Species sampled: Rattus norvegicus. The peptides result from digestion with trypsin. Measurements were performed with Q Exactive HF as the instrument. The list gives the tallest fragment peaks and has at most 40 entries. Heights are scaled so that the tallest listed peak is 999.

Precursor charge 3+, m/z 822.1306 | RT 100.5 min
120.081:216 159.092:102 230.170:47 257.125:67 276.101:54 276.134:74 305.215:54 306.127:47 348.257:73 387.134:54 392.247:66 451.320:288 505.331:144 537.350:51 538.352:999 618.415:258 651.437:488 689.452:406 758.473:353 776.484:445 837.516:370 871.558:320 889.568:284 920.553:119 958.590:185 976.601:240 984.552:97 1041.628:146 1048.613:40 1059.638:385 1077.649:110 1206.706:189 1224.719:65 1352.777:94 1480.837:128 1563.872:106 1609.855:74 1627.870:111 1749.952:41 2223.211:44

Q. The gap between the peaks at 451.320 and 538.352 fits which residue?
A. The peaks are 87.032 apart, matching serine (S) with residue mass 87.032.

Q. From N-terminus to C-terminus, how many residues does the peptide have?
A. 16 residues in total.

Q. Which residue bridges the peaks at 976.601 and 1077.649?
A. A difference of 101.048 is observed; it matches threonine (T), residue mass 101.048.

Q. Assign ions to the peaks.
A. 451.320 y1, 538.352 y2, 651.437 y3, 837.516 y4, 984.552 y5, 392.247 b1, 505.331 b2, 618.415 b3, 689.452 b4, 776.484 b5, 889.568 b6, 976.601 b7, 1077.649 b8, 1224.719 b9, 1352.777 b10, 1480.837 b11, 1627.870 b12, 920.553 y5-CH4SO, 1048.613 y6-CH4SO, 758.473 b5-H2O, 871.558 b6-H2O, 958.590 b7-H2O, 1059.638 b8-H2O, 1206.706 b9-H2O, 1563.872 b12-CH4SO, 1609.855 b12-H2O, 1749.952 b13-CH4SO, 257.125 internal QQ, 276.101 internal QM(ox), 276.134 internal FQ, 120.081 imm. F, 159.092 imm. W, 305.215 cleaved tag

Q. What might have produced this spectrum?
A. {"(tmtpro)-SILASLSTFQQM(ox)WISK(tmtpro)": "firm"}

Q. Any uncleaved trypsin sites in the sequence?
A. Count: 0.